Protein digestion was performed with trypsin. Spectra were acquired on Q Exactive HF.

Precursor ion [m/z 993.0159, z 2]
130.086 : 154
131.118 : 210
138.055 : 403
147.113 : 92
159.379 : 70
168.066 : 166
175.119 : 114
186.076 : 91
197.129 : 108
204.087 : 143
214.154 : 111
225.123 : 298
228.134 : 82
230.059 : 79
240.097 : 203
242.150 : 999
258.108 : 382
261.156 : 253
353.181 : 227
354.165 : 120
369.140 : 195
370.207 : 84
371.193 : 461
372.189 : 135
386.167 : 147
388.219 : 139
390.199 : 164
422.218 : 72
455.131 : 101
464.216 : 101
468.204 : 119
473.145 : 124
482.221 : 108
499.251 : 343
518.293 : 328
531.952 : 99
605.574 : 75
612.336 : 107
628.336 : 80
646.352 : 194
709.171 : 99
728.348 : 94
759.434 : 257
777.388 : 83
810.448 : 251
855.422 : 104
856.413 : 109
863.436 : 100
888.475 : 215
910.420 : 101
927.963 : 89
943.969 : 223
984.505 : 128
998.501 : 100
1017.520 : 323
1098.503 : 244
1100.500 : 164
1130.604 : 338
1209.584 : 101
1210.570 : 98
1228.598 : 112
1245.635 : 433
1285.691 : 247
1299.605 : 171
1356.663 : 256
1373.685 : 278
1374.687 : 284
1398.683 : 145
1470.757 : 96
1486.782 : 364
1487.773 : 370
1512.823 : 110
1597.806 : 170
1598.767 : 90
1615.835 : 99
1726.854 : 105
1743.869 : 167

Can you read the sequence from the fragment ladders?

Precursor m/z 993.0159 at 2+ works out to 1984.017 Da neutral mass.

The y ions, taken from the C-terminus, build up from water plus a proton (19.018):
y1 147.113: +128.095 = K
y2 261.156: +114.043 = N
y3 390.199: +129.043 = E
y4 518.293: +128.094 = K
y5 646.352: +128.059 = Q
y6 759.434: +113.082 = L/I
y7 888.475: +129.041 = E
y8 1017.520: +129.045 = E
y9 1130.604: +113.084 = L/I
y10 1245.635: +115.031 = D
y11 1373.685: +128.050 = Q
y12 1486.782: +113.097 = L/I
y14 1743.869: +257.087 = tentatively E + Q, order unknown
Intact peptide (MH+) less the final y ion: 241.16 = tentatively L/I + Q, order unknown

The b series goes from the N-terminus, and its starting value is a proton (1.007):
b2 242.150: +241.143 = tentatively L/I + Q, order unknown
b3 371.193: +129.043 = E
b4 499.251: +128.058 = Q
b5 612.336: +113.085 = L/I
b7 855.422: +243.086 = tentatively D + Q, or E + N, or G + W, order unknown

From these steps alone: [gap 241.143]EQLQDLEELQKENK. Read L as L or I.

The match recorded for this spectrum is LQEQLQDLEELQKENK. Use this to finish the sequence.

Gap 241.143 -> LQ (241.143)
The peptide's calculated mass is 1984.011 Da.

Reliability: 99%
Annotated peaks:
130.09: y1-NH3
147.11: y1
214.15: a2
225.12: b2-NH3
240.10: internal QE-H2O
242.15: b2
258.11: internal QE
261.16: y2
353.18: b3-H2O
354.17: b3-NH3
370.21: internal QLQ
371.19: b3
372.19: y3-H2O
386.17: internal QEQ
390.20: y3
482.22: b4-NH3
499.25: b4
518.29: y4
612.34: b5
628.34: y5-H2O
646.35: y5
759.43: y6
855.42: b7
863.44: y14-H2O^2
888.48: y7
927.96: y15-NH3^2
984.51: p-NH3^2
1017.52: y8
1130.60: y9
1228.60: y10-NH3
1245.64: y10
1356.66: y11-NH3
1373.69: y11
1374.69: y11 M+1
1486.78: y12
1487.77: y12 M+1
1597.81: y13-NH3
1726.85: y14-NH3
1743.87: y14